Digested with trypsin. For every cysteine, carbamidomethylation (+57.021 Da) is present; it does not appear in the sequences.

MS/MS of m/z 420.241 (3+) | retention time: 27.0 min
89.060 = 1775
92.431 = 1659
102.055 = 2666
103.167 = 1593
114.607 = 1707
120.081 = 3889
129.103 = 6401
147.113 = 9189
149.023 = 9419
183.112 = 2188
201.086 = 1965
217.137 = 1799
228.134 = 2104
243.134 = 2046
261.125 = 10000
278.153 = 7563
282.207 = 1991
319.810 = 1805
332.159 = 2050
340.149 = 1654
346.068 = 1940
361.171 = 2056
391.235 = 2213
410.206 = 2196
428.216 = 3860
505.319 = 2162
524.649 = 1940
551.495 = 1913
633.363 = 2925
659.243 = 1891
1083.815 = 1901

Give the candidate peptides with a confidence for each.
QVEAVVEILMK
ID confidence: 99%

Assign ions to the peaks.
immonium E 102.06, y1-H2O 129.10, y1 147.11, EA internal 201.09, b2 228.13, EI internal 243.13, y2-NH3 261.13, y2 278.15, b3-NH3 340.15, y3 391.24, b4-H2O 410.21, b4 428.22, y5 633.36

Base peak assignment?
The peak at m/z 261.125 is the ion y2-NH3, which here means the last 2 residues (MK), charge 1+ after loss of ammonia.